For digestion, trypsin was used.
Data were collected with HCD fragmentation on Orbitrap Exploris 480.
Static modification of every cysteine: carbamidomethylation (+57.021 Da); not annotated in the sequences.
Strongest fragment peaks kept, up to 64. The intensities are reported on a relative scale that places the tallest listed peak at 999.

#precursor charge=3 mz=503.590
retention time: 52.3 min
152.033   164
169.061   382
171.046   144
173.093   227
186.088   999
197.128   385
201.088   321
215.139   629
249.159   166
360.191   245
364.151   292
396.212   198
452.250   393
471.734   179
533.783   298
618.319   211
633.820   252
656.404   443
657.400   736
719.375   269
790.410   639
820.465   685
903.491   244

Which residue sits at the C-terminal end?
Arginine (R).

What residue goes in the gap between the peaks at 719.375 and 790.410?
The gap amounts to 71.035; the matching residue is alanine (A) at residue mass 71.037.

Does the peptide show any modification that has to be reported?
No, nothing to report.

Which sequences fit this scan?
#1 EIAEYLATGKEER [almost certain, 99%]

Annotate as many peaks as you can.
{"y5": 618.32, "y6 2+": 360.19, "y8": 903.49, "y8 2+": 452.25, "y9 2+": 533.78, "y11 2+": 633.82, "b6": 719.38, "b7": 790.41, "a2": 215.14, "internal-AEY": 364.15}

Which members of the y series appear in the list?
y5, y6, y8, y9 and y11.

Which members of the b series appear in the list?
b6 and b7.